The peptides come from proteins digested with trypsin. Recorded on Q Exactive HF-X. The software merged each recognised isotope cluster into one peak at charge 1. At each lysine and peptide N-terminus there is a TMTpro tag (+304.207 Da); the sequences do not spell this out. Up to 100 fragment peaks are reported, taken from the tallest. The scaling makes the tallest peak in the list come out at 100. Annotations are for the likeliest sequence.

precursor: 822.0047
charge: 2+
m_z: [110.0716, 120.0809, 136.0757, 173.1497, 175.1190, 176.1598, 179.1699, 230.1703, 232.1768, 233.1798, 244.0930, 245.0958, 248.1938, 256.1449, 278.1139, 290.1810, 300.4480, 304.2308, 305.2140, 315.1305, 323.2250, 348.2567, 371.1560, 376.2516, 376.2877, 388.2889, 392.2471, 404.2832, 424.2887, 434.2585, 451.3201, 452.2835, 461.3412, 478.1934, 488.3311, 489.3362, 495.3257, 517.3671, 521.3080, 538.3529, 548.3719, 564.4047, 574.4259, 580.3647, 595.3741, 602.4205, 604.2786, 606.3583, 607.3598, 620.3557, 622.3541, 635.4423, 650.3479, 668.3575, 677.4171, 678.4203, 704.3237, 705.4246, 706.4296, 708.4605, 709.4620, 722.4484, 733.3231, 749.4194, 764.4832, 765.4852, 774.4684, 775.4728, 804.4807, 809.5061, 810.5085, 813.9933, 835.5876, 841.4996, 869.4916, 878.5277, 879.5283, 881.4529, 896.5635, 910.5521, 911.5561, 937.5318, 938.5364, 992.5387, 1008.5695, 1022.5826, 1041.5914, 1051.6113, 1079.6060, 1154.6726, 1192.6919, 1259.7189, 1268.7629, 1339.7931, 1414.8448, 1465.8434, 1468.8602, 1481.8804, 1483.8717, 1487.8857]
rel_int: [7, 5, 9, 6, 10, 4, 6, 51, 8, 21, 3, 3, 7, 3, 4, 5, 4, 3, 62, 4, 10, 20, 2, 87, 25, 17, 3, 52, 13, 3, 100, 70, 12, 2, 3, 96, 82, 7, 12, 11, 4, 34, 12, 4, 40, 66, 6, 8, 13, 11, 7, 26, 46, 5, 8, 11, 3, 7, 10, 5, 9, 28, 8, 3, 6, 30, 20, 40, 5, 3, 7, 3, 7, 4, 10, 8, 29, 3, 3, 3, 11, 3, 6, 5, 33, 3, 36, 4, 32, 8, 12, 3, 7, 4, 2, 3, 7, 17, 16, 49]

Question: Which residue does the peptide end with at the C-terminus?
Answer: Lysine, symbol K.

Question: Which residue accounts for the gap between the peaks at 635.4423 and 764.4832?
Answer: That is a gap of 129.0409, so it matches glutamate (E) (residue mass 129.0426).

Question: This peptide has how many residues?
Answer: A total of 9 residues.

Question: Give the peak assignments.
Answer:
| m/z | ion |
|---|---|
| 136.08 | imm. Y |
| 244.09 | internal-NE |
| 278.11 | internal-YN |
| 305.21 | intact tag |
| 315.13 | internal-NEA |
| 348.26 | a1 |
| 376.25 | b1 |
| 451.32 | y1 |
| 461.34 | a2 |
| 478.19 | internal-YNEA |
| 489.34 | b2 |
| 564.40 | y2 |
| 574.43 | a3 |
| 602.42 | b3 |
| 635.44 | y3 |
| 764.48 | y4 |
| 765.49 | b4 |
| 878.53 | y5 |
| 879.53 | b5 |
| 1008.57 | b6 |
| 1041.59 | y6 |
| 1051.61 | a7 |
| 1079.61 | b7 |
| 1154.67 | y7 |
| 1192.69 | b8 |

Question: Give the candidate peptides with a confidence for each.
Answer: ALIYNEALK (prob. 0.99)